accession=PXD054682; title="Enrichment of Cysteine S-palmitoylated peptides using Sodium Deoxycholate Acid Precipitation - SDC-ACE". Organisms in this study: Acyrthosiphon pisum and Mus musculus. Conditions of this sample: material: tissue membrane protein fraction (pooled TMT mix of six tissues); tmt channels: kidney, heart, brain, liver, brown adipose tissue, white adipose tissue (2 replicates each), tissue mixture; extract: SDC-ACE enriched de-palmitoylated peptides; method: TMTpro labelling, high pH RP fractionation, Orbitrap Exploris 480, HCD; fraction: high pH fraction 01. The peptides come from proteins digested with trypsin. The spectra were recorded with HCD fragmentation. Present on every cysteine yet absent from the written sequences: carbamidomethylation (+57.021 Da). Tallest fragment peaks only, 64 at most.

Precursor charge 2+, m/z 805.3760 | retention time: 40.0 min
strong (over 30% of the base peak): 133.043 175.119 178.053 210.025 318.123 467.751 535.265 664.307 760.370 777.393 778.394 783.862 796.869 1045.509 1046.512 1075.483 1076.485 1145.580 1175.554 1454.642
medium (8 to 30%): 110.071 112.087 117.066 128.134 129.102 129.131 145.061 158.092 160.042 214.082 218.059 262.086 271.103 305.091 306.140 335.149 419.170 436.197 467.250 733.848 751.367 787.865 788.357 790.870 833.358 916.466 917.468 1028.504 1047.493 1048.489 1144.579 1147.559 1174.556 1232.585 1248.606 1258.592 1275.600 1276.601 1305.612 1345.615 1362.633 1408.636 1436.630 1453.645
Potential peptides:
#1 GSSGCVERLEVTCR, firm
Error: +1.6 ppm; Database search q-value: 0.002; Protein match: Glutamine--tRNA ligase (Qars1, Q8BML9); Taxon: Mus musculus; Observed mass: 1608.737 Da; Stretches of unproven order: G1-S2, S3-E7
Marked peaks:
Imm-R-NH3 112.087
a(2) 117.066
Imm-C(cam) 133.043
b(2) 145.061
y(1)-NH3 158.092
y(1) 175.119
b(3)-H2O 214.082
int. GC 218.059
int. TC 262.086
b(4)-H2O 271.103
int. SGC 305.091
y(2)-NH3 318.123
y(2) 335.149
y(3)-NH3 419.170
y(3) 436.197
y(7)²⁺ 467.250
y(4) 535.265
y(5) 664.307
y(6)-NH3 760.370
y(6) 777.393
b(8) 833.358
y(7)-NH3 916.466
y(7)-NH3 M+1 917.468
y(8)-NH3 1045.509
a(10) 1047.493
a(10) M+1 1048.489
b(10) 1075.483
y(9)-NH3 1144.579
b(11) 1174.556
b(12) 1275.600